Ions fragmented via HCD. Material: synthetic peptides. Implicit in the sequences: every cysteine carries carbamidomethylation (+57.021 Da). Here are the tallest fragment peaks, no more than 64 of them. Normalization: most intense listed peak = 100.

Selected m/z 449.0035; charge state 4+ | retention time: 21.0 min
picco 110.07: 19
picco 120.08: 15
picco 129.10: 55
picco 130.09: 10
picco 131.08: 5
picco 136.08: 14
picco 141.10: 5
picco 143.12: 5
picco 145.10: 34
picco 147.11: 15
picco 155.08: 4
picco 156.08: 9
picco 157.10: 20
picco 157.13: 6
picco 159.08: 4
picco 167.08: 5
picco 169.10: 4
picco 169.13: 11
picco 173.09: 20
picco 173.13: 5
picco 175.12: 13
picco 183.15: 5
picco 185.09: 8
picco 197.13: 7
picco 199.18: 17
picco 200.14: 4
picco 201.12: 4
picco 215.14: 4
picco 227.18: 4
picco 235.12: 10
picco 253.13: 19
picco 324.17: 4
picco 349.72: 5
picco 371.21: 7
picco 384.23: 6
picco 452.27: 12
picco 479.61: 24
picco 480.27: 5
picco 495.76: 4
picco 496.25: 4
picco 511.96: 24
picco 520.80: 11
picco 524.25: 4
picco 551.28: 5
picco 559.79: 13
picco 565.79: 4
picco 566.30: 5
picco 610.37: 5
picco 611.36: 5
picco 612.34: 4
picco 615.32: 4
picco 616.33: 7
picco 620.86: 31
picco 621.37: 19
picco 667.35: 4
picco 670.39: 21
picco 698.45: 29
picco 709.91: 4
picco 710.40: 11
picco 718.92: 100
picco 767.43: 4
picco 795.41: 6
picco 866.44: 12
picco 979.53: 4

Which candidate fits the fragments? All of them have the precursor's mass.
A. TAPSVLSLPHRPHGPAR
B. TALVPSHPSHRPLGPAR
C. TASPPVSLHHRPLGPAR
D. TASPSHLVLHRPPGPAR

Best fit: C

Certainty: 99%
Ions assigned: 110.07 is imm(H), 131.08 is AS-CO internal, 141.10 is PA-CO internal, 145.10 is a_2+, 155.08 is b_2-H2O+, 157.10 is SP-CO internal, 159.08 is AS internal, 167.08 is SP-H2O internal, 169.10 is PA internal, 169.13 is PV-CO internal, 173.09 is b_2+, 173.13 is SL-CO internal, 175.12 is y_1+, 185.09 is SP internal, 197.13 is PV internal, 201.12 is SL internal, 384.23 is y_14++++, 452.27 is y_8++, 479.61 is y_13+++, 511.96 is y_14+++, 520.80 is y_9++, 610.37 is y_6+, 612.34 is y_11-NH3++, 620.86 is y_11++, 670.39 is y_12++, 709.91 is y_13-H2O++, 710.40 is y_13-NH3++, 718.92 is y_13++